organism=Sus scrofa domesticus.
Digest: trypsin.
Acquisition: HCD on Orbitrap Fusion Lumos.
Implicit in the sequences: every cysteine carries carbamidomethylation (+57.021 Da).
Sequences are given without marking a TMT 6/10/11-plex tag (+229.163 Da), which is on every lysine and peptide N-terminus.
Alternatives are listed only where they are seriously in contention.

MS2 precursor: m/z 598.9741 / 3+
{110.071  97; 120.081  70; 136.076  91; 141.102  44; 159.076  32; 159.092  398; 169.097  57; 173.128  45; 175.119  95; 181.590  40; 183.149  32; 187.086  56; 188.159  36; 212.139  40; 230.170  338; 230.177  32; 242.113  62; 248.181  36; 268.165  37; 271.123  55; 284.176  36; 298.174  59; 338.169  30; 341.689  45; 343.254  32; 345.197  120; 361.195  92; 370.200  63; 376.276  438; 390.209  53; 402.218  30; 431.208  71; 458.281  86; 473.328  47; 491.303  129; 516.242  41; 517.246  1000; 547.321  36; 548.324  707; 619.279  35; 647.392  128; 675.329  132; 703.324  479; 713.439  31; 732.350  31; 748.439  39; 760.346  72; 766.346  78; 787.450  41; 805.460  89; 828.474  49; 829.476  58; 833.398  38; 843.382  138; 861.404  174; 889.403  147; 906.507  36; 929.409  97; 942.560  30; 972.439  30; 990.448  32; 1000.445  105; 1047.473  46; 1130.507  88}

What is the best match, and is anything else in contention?
- DGDWWTGTVGDK | very strong

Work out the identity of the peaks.
b3	517.246
y3	548.324
b4	703.324
y1	376.276
Imm-W	159.092
whole tag	230.170
a5	861.404
b5	889.403
a4	675.329
y2	491.303
y4	647.392
b1	345.197
y6	805.460
b8-H2O	1130.507
b7	1047.473
y6-H2O	787.450
y5	748.439
y7	906.507
b6	990.448
internal-TG	159.076
b6-H2O	972.439
b2	402.218

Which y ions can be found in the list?
y1, y2, y3, y4, y5, y6 and y7.

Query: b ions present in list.
b1, b2, b3, b4, b5, b6 and b7.

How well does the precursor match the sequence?
The calculated m/z is 598.9736, so the error is +0.8 ppm.